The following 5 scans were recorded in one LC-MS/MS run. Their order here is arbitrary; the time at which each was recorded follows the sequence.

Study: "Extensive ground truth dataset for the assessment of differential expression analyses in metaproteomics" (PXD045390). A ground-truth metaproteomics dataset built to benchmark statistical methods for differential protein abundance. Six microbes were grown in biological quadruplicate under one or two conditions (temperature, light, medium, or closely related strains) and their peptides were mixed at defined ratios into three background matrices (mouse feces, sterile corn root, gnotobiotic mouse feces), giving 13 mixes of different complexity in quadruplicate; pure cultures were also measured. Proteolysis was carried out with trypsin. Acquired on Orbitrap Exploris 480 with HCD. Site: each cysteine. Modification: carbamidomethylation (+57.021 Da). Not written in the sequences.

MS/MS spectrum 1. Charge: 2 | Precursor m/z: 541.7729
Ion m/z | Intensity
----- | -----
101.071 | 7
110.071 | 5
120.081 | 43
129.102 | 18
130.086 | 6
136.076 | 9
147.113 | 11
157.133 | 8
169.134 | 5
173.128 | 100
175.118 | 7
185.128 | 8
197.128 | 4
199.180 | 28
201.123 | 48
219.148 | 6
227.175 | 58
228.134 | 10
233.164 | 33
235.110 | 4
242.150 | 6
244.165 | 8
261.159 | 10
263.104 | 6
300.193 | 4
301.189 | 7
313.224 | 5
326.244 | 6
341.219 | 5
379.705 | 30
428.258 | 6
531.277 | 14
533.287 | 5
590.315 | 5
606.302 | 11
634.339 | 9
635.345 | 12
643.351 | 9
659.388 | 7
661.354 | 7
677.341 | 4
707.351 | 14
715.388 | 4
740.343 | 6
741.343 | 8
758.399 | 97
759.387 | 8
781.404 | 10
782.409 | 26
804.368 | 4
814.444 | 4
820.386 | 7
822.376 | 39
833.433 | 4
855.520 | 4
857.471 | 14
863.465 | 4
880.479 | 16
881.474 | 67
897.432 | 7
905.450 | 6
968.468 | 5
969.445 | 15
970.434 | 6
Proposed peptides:
1) IFDTGGM[Oxidation]LGR [0.90]
Fragment matches: 175.118 y1; 606.302 y6; 707.351 y7; 822.376 y8; 969.445 y9; 261.159 b2; 428.258 y4-CH4SO; 643.351 y7-CH4SO; 804.368 y8-H2O; 905.450 y9-CH4SO; 233.164 a2; 120.081 imm. F
Probable co-eluting peptide: LLVPAGTEGVK (2+, m/z 542.32): 147.113 y1; 227.175 b2; 326.244 b3; 590.315 y6; 661.354 y7; 758.399 y8; 857.471 y9
Eluted at 67.8 min

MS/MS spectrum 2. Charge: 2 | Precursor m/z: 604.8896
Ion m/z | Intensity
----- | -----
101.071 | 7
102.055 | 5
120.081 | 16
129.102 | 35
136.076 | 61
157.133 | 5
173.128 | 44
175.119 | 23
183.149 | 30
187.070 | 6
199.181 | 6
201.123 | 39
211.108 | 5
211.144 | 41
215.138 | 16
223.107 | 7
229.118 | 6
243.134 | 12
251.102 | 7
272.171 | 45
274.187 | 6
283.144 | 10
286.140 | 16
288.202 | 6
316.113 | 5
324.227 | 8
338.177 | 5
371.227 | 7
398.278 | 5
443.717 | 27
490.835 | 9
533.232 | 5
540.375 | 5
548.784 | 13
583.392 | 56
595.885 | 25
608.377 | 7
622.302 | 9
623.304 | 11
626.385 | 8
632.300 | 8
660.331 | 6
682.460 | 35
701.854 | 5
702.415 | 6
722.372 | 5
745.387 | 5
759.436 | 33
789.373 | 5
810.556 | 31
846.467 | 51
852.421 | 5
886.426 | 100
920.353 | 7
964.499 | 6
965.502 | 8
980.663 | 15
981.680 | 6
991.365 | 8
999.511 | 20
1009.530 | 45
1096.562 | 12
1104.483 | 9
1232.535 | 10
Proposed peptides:
1) EVGLKVPLVVR [0.99]
Fragment matches: 175.119 y1; 274.187 y2; 583.392 y5; 682.460 y6; 810.556 y7; 980.663 y9; 490.835 y9^2; 229.118 b2; 286.140 b3; 626.385 b6; 211.108 b2-H2O; 608.377 b6-H2O; 102.055 a1; 201.123 a2; 595.885 precursor-H2O^2; 398.278 internal-VGLK
Probable co-eluting peptide: IPLPELNEER (2+, m/z 605.33): 211.144 b2; 324.227 b3; 660.331 y5; 789.373 y6; 886.426 y7; 999.511 y8; 1096.562 y9
Eluted at 82.2 min

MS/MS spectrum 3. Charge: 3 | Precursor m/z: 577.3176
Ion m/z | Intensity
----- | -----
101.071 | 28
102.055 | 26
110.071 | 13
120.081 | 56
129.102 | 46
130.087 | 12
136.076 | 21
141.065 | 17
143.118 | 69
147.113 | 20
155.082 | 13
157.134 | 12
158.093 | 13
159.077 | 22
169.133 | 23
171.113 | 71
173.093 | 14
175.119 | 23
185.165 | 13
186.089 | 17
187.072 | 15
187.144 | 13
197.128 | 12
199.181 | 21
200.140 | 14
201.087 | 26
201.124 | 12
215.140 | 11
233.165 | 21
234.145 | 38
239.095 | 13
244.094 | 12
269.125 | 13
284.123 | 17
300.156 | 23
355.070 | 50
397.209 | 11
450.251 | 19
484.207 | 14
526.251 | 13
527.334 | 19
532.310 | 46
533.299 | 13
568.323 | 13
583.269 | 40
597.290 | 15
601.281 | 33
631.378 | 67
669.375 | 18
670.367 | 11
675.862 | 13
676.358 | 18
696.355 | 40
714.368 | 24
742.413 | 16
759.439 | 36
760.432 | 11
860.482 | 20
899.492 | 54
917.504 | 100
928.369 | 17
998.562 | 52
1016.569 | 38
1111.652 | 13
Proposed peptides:
1) VAEAETIVGTQVNAISK [0.99]
Fragment matches: 147.113 y1; 234.145 y2; 532.310 y5; 631.378 y6; 759.439 y7; 860.482 y8; 917.504 y9; 1016.569 y10; 171.113 b2; 300.156 b3; 601.281 b6; 714.368 b7; 129.102 y1-H2O; 130.087 y1-NH3; 201.124 y4-NH3^2; 742.413 y7-NH3; 899.492 y9-H2O; 450.251 y9-H2O^2; 998.562 y10-H2O; 1111.652 y11-H2O; 583.269 b6-H2O; 696.355 b7-H2O; 143.118 a2; 141.065 internal-GT-H2O; 158.093 internal-NA-CO; 159.077 internal-GT; 173.093 internal-AE-CO; 186.089 internal-NA; 187.144 internal-TI-CO; 197.128 internal-TI-H2O; 201.087 internal-AE; 215.140 internal-TI; 101.071 imm. Q; 102.055 imm. E
Eluted at 81.2 min

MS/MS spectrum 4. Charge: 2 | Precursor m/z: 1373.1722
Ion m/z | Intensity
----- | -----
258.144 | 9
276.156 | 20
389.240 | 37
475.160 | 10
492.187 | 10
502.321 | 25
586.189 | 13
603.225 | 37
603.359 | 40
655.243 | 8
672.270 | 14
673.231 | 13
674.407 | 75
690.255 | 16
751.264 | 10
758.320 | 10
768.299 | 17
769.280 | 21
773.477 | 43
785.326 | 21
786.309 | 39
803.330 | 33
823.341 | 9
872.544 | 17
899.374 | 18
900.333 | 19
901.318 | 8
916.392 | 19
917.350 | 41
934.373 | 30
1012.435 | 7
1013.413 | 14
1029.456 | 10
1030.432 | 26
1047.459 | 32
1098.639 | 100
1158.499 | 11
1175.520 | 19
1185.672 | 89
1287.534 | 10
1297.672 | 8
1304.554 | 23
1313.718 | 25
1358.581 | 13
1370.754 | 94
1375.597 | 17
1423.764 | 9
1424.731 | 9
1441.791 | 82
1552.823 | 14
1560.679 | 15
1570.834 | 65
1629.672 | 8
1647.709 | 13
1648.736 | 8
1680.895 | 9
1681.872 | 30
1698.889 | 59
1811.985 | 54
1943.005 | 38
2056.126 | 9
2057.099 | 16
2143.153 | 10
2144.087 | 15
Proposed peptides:
1) MNDNQSLMLQEAGQSPEVVATLLEK [0.99]
Fragment matches: 276.156 y2; 389.240 y3; 502.321 y4; 674.407 y6; 773.477 y7; 872.544 y8; 1098.639 y10; 1185.672 y11; 1313.718 y12; 1370.754 y13; 1441.791 y14; 1570.834 y15; 1698.889 y16; 1811.985 y17; 1943.005 y18; 2143.153 y20; 475.160 b4; 603.225 b5; 690.255 b6; 803.330 b7; 934.373 b8; 1047.459 b9; 1175.520 b10; 1304.554 b11; 1375.597 b12; 1560.679 b14; 1647.709 b15; 258.144 y2-H2O; 1423.764 y14-H2O; 1552.823 y15-H2O; 1680.895 y16-H2O; 1681.872 y16-NH3; 586.189 b5-NH3; 673.231 b6-NH3; 785.326 b7-H2O; 786.309 b7-NH3; 917.350 b8-NH3; 1029.456 b9-H2O; 1030.432 b9-NH3; 1158.499 b10-NH3; 1287.534 b11-NH3; 1358.581 b12-NH3
Eluted at 120.6 min

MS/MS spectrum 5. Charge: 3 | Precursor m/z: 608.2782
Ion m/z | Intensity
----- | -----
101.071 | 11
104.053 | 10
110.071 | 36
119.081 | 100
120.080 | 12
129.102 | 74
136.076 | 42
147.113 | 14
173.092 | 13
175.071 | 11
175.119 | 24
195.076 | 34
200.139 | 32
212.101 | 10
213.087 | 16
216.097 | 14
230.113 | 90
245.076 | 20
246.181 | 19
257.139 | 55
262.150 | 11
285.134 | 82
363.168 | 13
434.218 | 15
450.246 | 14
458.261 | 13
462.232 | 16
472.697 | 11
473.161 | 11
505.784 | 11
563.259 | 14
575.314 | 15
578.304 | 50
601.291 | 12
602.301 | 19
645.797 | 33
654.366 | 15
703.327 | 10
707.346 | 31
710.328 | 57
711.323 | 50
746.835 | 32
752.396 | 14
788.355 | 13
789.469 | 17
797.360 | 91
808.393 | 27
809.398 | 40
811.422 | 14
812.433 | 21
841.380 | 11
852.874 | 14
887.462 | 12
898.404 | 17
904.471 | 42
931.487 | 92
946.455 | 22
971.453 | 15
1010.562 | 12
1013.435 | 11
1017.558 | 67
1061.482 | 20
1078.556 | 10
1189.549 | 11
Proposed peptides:
1) TQTAMTQDHVFEVCR [0.99]
Fragment matches: 175.119 y1; 434.218 y3; 563.259 y4; 710.328 y5; 809.398 y6; 946.455 y7; 1061.482 y8; 1189.549 y9; 645.797 y10^2; 711.323 y11^2; 746.835 y12^2; 797.360 y13^2; 230.113 b2; 788.355 y13-H2O^2; 852.874 y14-NH3^2; 212.101 b2-H2O; 213.087 b2-NH3; 101.071 imm. Q; 104.053 imm. M; 110.071 imm. H; 120.080 imm. F
Probable co-eluting peptide: AKLDTLLAESR (2+, m/z 608.85): 200.139 b2; 262.150 y2; 462.232 y4; 575.314 y5; 904.471 y8; 1017.558 y9
Eluted at 61.5 min